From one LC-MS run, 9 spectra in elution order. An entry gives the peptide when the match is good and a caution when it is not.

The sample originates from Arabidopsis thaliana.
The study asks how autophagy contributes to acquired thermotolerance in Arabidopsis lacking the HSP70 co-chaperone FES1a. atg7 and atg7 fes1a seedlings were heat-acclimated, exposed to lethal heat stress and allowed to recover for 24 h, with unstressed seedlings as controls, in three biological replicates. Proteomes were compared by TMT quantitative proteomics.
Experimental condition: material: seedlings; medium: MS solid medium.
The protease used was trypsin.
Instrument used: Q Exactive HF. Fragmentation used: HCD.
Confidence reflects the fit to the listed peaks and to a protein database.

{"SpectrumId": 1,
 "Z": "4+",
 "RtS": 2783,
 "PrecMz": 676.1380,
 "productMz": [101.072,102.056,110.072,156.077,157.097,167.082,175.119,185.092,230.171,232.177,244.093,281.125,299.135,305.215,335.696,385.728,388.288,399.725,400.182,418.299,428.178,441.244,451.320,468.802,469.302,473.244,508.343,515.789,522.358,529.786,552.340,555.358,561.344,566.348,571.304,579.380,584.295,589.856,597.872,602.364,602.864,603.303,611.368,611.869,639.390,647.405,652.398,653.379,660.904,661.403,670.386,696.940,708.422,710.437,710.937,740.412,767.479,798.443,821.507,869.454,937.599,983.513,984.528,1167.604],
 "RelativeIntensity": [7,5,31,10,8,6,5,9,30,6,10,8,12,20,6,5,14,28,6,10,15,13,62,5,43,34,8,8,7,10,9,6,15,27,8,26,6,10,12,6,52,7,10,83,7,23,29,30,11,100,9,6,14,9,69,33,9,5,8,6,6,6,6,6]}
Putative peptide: [TMTpro]-K[TMTpro]AEPSTVVLPSNESSDK[TMTpro] with an M+1 precursor
Assignment confidence: 0.99
Alternative assignments: none close
Modifications: a TMTpro tag on the N-terminus, a TMTpro tag on K1 and a TMTpro tag on K17 | Matched intensity: 61% | Precursor neutral mass: 2700.523 Da (M+1 peak) | Residues whose order the peaks leave open: K1-E3, P4-S5, P10-N12
Identified fragments: 661.403 [b7++] | 611.869 [b6++] | 710.937 [b8++] | 451.320 [y1] | 602.864 [b6-H2O++] | 469.302 [b3++] | 740.412 [y4] | 653.379 [y3] | 652.398 [b7-H2O++] | 566.348 [y2] | 305.215 [tag ion] | 561.344 [b5++] | 428.178 [PSNE internal] | 299.135 [PSN internal] | 244.093 [NE internal] | 767.479 [b9++] | 185.092 [PS internal] | 552.340 [b5-H2O++] | 281.125 [PSN-H2O internal] | 157.097 [PS-CO internal] | 869.454 [y5] | 584.295 [y8++] | 937.599 [b3] | 167.082 [PS-H2O internal] | 102.056 [imm E]

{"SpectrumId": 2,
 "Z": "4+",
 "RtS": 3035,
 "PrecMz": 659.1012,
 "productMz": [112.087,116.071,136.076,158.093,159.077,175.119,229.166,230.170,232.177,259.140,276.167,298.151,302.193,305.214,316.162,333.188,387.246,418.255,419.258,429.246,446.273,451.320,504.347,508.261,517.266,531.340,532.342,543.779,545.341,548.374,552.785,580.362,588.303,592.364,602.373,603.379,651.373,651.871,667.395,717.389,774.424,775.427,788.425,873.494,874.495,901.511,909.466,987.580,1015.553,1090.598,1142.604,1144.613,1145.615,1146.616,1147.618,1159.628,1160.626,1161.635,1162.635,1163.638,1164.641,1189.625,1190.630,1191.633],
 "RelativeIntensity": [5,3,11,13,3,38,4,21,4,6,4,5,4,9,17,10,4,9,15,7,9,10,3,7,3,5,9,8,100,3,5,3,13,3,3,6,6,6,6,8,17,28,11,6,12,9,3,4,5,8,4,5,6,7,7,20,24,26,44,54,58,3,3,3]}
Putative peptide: [TMTpro]-ASSHSSATAALQSEYGLSEK[TMTpro] with an M+1 precursor
Assignment confidence: 0.75
Alternative assignments: none close
Precursor neutral mass: 2632.376 Da (M+1 peak)
Identified fragments: 419.258 [y5++] | 588.303 [b10++] | 136.076 [imm Y] | 451.320 [y1] | 305.214 [tag ion] | 543.779 [b9-H2O++] | 508.261 [b8-H2O++] | 667.395 [y3] | 552.785 [b9++] | 580.362 [y2] | 517.266 [b8++]

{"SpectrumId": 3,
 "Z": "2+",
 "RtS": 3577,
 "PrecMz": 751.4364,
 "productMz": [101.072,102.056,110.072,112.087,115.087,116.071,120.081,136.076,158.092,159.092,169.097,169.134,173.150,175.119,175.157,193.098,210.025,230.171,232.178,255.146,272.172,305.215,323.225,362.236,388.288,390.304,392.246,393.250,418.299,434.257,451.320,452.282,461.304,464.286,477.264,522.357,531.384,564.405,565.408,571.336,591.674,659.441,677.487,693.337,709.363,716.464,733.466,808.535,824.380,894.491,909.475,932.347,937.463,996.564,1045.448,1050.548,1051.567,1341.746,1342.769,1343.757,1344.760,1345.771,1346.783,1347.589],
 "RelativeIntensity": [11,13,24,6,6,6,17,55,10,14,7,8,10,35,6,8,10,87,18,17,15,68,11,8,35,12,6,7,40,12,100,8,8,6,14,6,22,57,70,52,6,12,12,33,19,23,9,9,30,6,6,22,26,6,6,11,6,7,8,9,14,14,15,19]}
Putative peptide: [TMTpro]-GDTDMLLK[TMTpro] with an M+1 precursor
Assignment confidence: 0.99
Alternative assignments: none close
Modifications: a TMTpro tag on the N-terminus and a TMTpro tag on K8 | Matched intensity: 36% | Precursor neutral mass: 1500.858 Da (M+1 peak) | Residues whose order the peaks leave open: T3-D4
Identified fragments: 451.320 [y1] | 565.408 [y2 isotope] | 305.215 [tag ion] | 564.405 [y2] | 693.337 [b4] | 824.380 [b5] | 937.463 [b6] | 477.264 [b2] | 677.487 [y3] | 1050.548 [b7] | 808.535 [y4] | 362.236 [b1] | 909.475 [a6]

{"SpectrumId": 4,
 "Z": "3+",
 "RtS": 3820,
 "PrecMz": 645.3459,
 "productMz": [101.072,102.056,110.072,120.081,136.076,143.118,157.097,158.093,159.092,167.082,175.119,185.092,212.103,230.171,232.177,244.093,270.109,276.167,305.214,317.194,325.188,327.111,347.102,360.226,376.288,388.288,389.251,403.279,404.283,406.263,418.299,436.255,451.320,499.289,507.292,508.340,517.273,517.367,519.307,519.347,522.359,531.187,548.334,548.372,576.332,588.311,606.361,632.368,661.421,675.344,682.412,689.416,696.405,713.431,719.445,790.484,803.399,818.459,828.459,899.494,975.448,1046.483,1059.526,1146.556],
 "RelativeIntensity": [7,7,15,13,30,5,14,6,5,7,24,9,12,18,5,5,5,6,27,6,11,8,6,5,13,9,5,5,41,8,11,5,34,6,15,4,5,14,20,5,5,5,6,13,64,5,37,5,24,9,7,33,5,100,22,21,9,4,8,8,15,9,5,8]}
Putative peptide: [TMTpro]-VN[Deamidated]GIPSC[Carbamidomethyl]ADPNLLTR with an M+2 precursor
Assignment confidence: 0.90
Alternative assignments: none close
Modifications: a TMTpro tag on the N-terminus, deamidation on N2 and carbamidomethylation on C7 | Matched intensity: 48% | Precursor neutral mass: 1933.016 Da (M+2 peak) | Residues whose order the peaks leave open: P10-L12
Identified fragments: 713.431 [y6] | 576.332 [b3] | 404.283 [b1] | 689.416 [b4] | 305.214 [tag ion] | 175.119 [y1] | 661.421 [a4] | 519.307 [b2] | 376.288 [a1] | 325.188 [PNL internal] | 899.494 [y8] | 1146.556 [y10] | 828.459 [y7] | 347.102 [C[Carbamidomethyl]AD internal] | 548.334 [a3] | 158.093 [y1-NH3] | 276.167 [y2] | 531.187 [PSC[Carbamidomethyl]AD internal] | 696.405 [y6-NH3] | 1059.526 [y9] | 389.251 [y3]

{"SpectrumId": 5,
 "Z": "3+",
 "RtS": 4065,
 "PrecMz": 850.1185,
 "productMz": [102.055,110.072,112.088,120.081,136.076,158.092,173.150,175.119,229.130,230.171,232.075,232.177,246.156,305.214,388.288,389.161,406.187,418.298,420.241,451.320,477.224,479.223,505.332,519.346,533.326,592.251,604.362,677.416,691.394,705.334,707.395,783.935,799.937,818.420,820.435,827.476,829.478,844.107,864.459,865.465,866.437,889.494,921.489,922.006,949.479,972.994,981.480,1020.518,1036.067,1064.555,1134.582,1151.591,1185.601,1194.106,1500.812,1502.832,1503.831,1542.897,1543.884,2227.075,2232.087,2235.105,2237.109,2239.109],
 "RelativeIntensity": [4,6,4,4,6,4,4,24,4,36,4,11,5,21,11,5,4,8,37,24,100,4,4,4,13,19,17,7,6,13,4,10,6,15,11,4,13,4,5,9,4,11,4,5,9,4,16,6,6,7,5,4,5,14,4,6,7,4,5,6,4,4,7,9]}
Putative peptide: [TMTpro]-DLASEEANK[TMTpro]YLIDAC[Carbamidomethyl]AR with an M+1 precursor
Assignment confidence: 0.99
Alternative assignments: none close
Modifications: a TMTpro tag on the N-terminus, a TMTpro tag on K9 and carbamidomethylation on C15 | Matched intensity: 64% | Precursor neutral mass: 2547.334 Da (M+1 peak) | Residues whose order the peaks leave open: none
Identified fragments: 477.224 [y4] | 420.241 [b1] | 175.119 [y1] | 305.214 [tag ion] | 592.251 [y5] | 604.362 [b3] | 981.480 [y8] | 818.420 [y7] | 533.326 [b2] | 705.334 [y6] | 820.435 [b5] | 783.935 [b9++] | 949.479 [b6] | 865.465 [b10++] | 1064.555 [y16++] | 691.394 [b4] | 136.076 [imm Y] | 1020.518 [b7] | 799.937 [y11++] | 1036.067 [b13++] | 922.006 [b11++] | 864.459 [y12++] | 246.156 [y2] | 389.161 [y3-NH3] | 406.187 [y3] | 707.395 [y9++] | 229.130 [y2-NH3] | 158.092 [y1-NH3] | 505.332 [a2] | 102.055 [imm E] | 844.107 [precursor-NH3+++] | 112.088 [imm R-NH3] | 921.489 [a6] | 1151.591 [b15++] | 232.075 [AC[Carbamidomethyl] internal]

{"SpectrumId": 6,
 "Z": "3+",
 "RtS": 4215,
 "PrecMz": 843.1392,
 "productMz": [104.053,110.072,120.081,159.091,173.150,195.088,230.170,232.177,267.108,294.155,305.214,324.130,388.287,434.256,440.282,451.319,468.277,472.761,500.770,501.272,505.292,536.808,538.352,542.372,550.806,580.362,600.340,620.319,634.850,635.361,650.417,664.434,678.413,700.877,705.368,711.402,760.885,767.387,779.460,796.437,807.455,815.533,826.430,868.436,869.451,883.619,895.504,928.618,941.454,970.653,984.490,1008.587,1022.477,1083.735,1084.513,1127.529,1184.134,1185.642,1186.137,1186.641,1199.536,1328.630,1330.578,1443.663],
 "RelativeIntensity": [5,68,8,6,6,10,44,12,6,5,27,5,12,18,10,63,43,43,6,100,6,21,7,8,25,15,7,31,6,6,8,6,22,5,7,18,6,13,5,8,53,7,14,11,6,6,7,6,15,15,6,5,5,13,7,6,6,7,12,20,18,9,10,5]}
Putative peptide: [TMTpro]-EADFTTDDMILSK[TMTpro]K[TMTpro] with an M+1 precursor
Assignment confidence: 0.99
Alternative assignments: none close
Modifications: a TMTpro tag on the N-terminus, a TMTpro tag on K13 and a TMTpro tag on K14 | Matched intensity: 28% | Precursor neutral mass: 2526.396 Da (M+1 peak) | Residues whose order the peaks leave open: none
Identified fragments: 451.319 [y1] | 620.319 [b3] | 305.214 [tag ion] | 1199.536 [b8] | 434.256 [b1] | 970.653 [y3] | 767.387 [b4] | 1083.735 [y4] | 868.436 [b5] | 1330.578 [b9] | 542.372 [y4++] | 120.081 [imm F] | 1084.513 [b7] | 505.292 [b2] | 883.619 [y2] | 664.434 [y6++] | 1443.663 [b10] | 104.053 [imm M] | 779.460 [y8++]

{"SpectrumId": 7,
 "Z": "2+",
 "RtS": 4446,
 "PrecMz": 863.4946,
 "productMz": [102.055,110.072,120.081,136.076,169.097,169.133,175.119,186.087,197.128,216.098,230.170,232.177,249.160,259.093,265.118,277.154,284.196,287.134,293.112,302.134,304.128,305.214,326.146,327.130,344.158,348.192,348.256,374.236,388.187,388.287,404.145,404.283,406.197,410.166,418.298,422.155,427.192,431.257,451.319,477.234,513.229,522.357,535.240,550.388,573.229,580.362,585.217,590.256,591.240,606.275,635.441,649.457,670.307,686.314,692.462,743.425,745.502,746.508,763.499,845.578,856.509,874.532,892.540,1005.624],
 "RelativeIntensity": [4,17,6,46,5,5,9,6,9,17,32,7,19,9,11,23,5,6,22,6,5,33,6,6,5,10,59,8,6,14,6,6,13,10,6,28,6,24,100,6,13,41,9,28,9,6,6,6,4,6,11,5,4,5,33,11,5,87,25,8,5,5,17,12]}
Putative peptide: TNAGTYLLEAGLAK[TMTpro]
Assignment confidence: 0.99
Alternative assignments: none close
Modifications: a TMTpro tag on K14 | Matched intensity: 39% | Precursor neutral mass: 1724.975 Da | Residues whose order the peaks leave open: T1-N2, T5-L7
Identified fragments: 451.319 [y1] | 136.076 [imm Y] | 522.357 [y2] | 305.214 [tag ion] | 692.462 [y4] | 763.499 [y5] | 216.098 [b2] | 892.540 [y6] | 1005.624 [y7] | 635.441 [y3] | 427.192 [b5-H2O] | 287.134 [b3] | 327.130 [b4-NH3] | 590.256 [b6-H2O] | 326.146 [b4-H2O] | 344.158 [b4] | 874.532 [y6-H2O] | 102.055 [imm E] | 591.240 [b6-NH3]

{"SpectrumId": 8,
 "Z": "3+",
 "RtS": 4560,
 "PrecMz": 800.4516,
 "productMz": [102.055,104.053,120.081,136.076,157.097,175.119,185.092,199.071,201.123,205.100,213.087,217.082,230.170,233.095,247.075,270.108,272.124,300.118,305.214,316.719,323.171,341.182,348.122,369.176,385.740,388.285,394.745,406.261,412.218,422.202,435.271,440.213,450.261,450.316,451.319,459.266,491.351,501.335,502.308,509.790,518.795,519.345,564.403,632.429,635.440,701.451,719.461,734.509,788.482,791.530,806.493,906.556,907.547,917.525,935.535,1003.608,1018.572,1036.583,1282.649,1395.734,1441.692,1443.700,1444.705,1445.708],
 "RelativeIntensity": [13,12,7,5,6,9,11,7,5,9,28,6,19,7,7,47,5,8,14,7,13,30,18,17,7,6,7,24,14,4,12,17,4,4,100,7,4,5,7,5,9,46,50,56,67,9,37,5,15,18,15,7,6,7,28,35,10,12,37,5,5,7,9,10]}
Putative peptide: [TMTpro]-TILSSETMDIPDGVAIK[TMTpro] with an M+1 precursor
Assignment confidence: 0.99
Alternative assignments: none close
Modifications: a TMTpro tag on the N-terminus and a TMTpro tag on K17 | Matched intensity: 80% | Precursor neutral mass: 2398.333 Da (M+1 peak) | Residues whose order the peaks leave open: M8-D9
Identified fragments: 451.319 [y1] | 635.440 [y3] | 632.429 [b3] | 564.403 [y2] | 270.108 [PDG internal] | 519.345 [b2] | 1282.649 [b9] | 719.461 [b4] | 1003.608 [y7] | 213.087 [PD internal] | 935.535 [b6] | 406.261 [b1] | 348.122 [TMD internal] | 791.530 [y5] | 369.176 [PDGV internal] | 440.213 [PDGVA internal] | 806.493 [b5] | 788.482 [b5-H2O] | 305.214 [tag ion] | 102.055 [imm E] | 104.053 [imm M] | 1036.583 [b7] | 185.092 [PD-CO internal] | 1018.572 [b7-H2O] | 701.451 [b4-H2O] | 205.100 [TM-CO internal] | 233.095 [TM internal] | 906.556 [y6] | 917.525 [b6-H2O] | 247.075 [MD internal] | 199.071 [SE-H2O internal] | 502.308 [y7++] | 907.547 [a6] | 217.082 [SE internal] | 157.097 [GV internal] | 201.123 [LS internal] | 501.335 [b2-H2O] | 734.509 [y4] | 272.124 [DGV internal] | 1395.734 [b10] | 491.351 [a2]

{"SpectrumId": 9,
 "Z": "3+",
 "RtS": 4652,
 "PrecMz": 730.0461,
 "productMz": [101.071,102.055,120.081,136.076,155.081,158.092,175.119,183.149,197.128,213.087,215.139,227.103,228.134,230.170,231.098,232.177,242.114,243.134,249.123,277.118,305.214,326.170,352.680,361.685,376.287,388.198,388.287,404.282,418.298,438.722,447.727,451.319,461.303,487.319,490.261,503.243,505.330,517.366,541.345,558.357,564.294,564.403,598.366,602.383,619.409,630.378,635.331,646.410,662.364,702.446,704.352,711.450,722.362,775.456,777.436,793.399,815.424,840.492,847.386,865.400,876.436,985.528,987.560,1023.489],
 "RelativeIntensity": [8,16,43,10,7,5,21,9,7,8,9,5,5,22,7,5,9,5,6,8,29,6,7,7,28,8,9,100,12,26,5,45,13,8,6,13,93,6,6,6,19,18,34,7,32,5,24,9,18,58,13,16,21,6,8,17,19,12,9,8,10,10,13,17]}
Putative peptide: [TMTpro]-SGDASATELFELGAVM[Oxidation]LR with an M+1 precursor
Assignment confidence: 0.90
Alternative assignments: none close
Modifications: a TMTpro tag on the N-terminus and oxidation on M16 | Matched intensity: 33% | Precursor neutral mass: 2187.116 Da (M+1 peak) | Residues whose order the peaks leave open: S1-D3, T7-E8, L9-E11, G13-L17
Identified fragments: 120.081 [imm F] | 598.366 [y6-CH4SO] | 305.214 [tag ion] | 635.331 [b4] | 175.119 [y1] | 722.362 [b5] | 564.294 [b3] | 662.364 [y6] | 1023.489 [b8] | 793.399 [b6] | 102.055 [imm E] | 711.450 [y7-CH4SO] | 704.352 [b5-H2O] | 987.560 [y9-CH4SO] | 840.492 [y8-CH4SO] | 876.436 [b7-H2O] | 541.345 [y5-CH4SO] | 775.456 [y7] | 228.134 [GAV internal] | 158.092 [y1-NH3]